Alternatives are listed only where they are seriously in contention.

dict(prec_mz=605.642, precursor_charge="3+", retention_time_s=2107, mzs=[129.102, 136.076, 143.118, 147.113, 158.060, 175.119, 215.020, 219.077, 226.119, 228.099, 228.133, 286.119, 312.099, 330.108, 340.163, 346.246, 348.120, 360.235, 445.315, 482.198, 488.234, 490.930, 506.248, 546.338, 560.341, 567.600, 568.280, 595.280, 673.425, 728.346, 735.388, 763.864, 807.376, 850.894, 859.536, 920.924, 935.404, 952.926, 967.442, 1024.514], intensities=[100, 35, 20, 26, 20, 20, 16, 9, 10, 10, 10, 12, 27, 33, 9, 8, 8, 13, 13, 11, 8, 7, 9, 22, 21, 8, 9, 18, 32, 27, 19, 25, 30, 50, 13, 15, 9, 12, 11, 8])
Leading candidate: GDTAHIVGSELTKETEK
Probability: 0.90
Calculated mass: 1813.9058 Da
Explained intensity: 26%
Cleavages seen: 6 of 16
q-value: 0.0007
From protein: Ubiquitin carboxyl-terminal hydrolase 26 (Usp26, Q99MX1)
Location: 624-640
Organism: Mus musculus
Neutral mass: 1813.904 Da
Ions assigned:
y(1)-H2O	129.102
y(1)	147.113
b(5)	482.198
y(4)-H2O	488.234
y(4)	506.248
b(6)	595.280
y(6)	735.388
b(10)	967.442
Likely also present: GKPQNLSASASVLDVKAK (3+, m/z 605.01): y(3) 346.246, y(4) 445.315, y(5) 560.341, y(6) 673.425

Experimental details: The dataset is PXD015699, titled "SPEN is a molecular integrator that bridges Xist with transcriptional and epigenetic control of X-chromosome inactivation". Material from Mus musculus was analysed. Proteins were subjected to digestion with trypsin. For these measurements the instrument was Q Exactive HF-X and fragmentation was done by HCD.